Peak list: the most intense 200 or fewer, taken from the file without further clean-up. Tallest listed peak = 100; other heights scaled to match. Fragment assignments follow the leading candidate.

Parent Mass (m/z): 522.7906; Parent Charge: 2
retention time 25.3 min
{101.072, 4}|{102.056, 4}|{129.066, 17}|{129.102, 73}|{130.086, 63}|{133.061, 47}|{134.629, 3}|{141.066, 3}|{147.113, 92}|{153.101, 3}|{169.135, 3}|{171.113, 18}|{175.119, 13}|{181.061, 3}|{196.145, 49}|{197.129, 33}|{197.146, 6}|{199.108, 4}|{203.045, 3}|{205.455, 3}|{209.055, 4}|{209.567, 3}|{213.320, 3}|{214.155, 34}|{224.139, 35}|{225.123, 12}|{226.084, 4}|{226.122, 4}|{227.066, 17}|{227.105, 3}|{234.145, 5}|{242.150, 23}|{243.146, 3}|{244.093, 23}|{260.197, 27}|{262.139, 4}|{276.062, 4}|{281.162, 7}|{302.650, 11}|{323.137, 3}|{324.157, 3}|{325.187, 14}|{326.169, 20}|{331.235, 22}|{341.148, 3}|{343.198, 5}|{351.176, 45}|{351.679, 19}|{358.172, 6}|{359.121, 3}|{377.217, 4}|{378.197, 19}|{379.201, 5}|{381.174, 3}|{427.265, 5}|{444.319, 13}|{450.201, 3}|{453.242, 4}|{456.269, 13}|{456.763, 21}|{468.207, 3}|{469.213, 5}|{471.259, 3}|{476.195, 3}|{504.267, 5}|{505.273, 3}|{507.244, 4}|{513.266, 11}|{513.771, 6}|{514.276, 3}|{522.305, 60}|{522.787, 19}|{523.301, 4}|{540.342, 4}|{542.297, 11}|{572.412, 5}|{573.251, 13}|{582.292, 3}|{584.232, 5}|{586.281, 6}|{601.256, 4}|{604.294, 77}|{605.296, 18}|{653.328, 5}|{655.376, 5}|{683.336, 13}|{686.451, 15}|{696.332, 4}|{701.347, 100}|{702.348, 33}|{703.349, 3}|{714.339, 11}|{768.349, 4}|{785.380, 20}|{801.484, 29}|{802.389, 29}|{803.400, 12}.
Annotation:
- 147.11: y1 +K
- 260.20: y2 +I
- 331.24: y3 +A
- 444.32: y4 +I
- 572.41: y5 +K
- 686.45: y6 +N
- 801.48: y7 +D
- 244.09: b2 +DQ
- 359.12: b3 +D
- 601.26: b5 +NK
- 714.34: b6 +I
- 785.38: b7 +A
- 129.10: y1-H2O
- 130.09: y1-NH3
- 456.27: y8-H2O++
- 456.76: y8-NH3++
- 226.08: b2-H2O
- 227.07: b2-NH3
- 584.23: b5-NH3
- 696.33: b6-H2O
- 768.35: b7-NH3
- 522.79: precursor++
- 358.17: internal DNK
- 427.27: internal NKIA
- 471.26: internal DNKI
- 101.07: imm Q
Sequence: DQDNKIAIK
Match confidence: 0.99
Modified residues: none | Monoisotopic mass: 1043.5611 Da | Share of listed intensity explained: 35% | From protein: Catenin delta-1 (CTNND1, O60716) | Residues: 440-448 | Organism: Homo sapiens | Precursor neutral mass: 1043.567 Da

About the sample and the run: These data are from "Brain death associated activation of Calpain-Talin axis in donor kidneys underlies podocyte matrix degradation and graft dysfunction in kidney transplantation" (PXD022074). The biological material was derived from Homo sapiens. The sample was digested using trypsin. Acquisition instrument: Q Exactive HF.